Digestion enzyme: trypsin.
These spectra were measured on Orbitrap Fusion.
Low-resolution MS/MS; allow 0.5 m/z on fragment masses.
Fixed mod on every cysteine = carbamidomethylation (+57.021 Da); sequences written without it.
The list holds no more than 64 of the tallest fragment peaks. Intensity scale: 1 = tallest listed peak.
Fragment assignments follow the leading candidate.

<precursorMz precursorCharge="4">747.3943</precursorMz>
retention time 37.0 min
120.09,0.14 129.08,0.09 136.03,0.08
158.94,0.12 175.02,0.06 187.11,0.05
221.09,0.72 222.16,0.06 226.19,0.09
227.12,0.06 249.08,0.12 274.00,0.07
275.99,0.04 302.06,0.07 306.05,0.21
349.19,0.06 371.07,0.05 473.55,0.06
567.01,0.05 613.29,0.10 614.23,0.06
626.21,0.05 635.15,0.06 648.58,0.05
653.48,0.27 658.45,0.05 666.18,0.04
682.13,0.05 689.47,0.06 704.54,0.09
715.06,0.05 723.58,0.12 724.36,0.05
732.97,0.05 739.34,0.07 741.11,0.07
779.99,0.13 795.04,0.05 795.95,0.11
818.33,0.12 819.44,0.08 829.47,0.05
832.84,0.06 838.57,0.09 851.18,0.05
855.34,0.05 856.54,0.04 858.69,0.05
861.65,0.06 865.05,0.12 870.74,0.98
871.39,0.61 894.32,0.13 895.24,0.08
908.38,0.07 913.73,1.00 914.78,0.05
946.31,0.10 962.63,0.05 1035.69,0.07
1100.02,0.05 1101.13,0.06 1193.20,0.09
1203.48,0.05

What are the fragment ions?
175.02 -> y1, 274.00 -> y2, 689.47 -> y6, 818.33 -> y7, 946.31 -> y8, 1203.48 -> y10, 1035.69 -> y17++, 1100.02 -> y18++, 1193.20 -> y19++, 795.95 -> y19+++, 838.57 -> y20+++, 870.74 -> y21+++, 913.73 -> y23+++, 249.08 -> b2, 306.05 -> b3, 221.09 -> a2, 865.05 -> y21-H2O+++ or y21-NH3+++, 120.09 -> F immonium, 158.94 -> W immonium, 819.44 -> y7 isotope

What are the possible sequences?
TFGAPQWEQLRDLLQAWKENLSTVR
Reliability: confident

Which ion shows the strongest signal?
The signal at m/z 913.73 is annotated y23+++: the last 23 residues (GAPQWEQLRDLLQAWKENLSTVR), charge 3+.

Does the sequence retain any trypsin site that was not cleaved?
Missed cleavages: 2; C-terminal to R11 and K18.

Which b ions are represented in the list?
b2 and b3.

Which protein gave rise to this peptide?
Eukaryotic translation initiation factor 3 subunit M (eIF3m, Q7JVI3, Drosophila melanogaster), residues 342 to 366.